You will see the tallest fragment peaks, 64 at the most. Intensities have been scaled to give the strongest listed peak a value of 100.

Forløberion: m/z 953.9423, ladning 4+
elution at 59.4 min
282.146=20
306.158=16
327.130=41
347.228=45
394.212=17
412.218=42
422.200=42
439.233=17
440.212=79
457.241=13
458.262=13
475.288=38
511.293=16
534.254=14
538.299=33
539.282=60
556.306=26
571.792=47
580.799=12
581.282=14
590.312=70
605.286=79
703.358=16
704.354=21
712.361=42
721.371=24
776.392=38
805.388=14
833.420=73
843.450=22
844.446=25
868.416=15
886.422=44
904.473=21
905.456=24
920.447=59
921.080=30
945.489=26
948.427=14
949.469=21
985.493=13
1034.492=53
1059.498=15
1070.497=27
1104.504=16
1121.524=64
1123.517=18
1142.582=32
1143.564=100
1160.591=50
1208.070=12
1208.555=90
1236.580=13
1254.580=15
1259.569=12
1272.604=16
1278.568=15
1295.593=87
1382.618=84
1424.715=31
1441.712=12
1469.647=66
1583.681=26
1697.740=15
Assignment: QQSLVPAHPMAPPSPSTTSSNNNSSSSSNSGWDQLSK
Match confidence: almost certain
Other contenders: -
Modifications: none | Chemical formula: C157H246N48O61S | Intensity explained: 77% | Cleavages seen: 19 of 36 | Protein: RNA binding motif, single stranded interacting protein 1 (Rbms1, E9PZ21) | Position in protein: 23-59 | Precursor neutral mass: 3811.740 Da
Peak assignments:
282.15: PPS internal
306.16: PAH internal
327.13: b3-NH3
347.23: y3
439.23: b4-H2O
440.21: b4-NH3
457.24: b4
458.26: y4-NH3
475.29: y4
534.25: PAHPM internal
538.30: b5-H2O
539.28: b5-NH3
556.31: b5
571.79: b11-H2O++
580.80: b11++
590.31: y5
605.29: PAHPMA internal
712.36: b14-H2O++
721.37: b14++
776.39: y6
833.42: y7
843.45: b8-H2O
905.46: b18-H2O++
920.45: y8
949.47: b19-NH3++
1034.49: y9
1104.50: y10-NH3
1121.52: y10
1142.58: b11-H2O
1143.56: b11-NH3
1160.59: b11
1208.56: y11
1259.57: b25++
1278.57: y25++
1295.59: y12
1382.62: y13
1424.72: b14-NH3
1441.71: b14
1469.65: y14
1583.68: y15
1697.74: y16

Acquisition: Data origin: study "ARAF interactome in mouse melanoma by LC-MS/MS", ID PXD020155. Species of origin: Mus musculus. Conditions of this sample: strain: NRAS-mutated mouse melanoma cells; material: cultured melanoma cells; medium: HAM F-12 with 10% fetal bovine serum; extract: anti-ARAF immunoprecipitation, on-bead tryptic digest. The enzyme used for digestion was trypsin. Mass spectrometer Q Exactive HF-X, fragmentation HCD.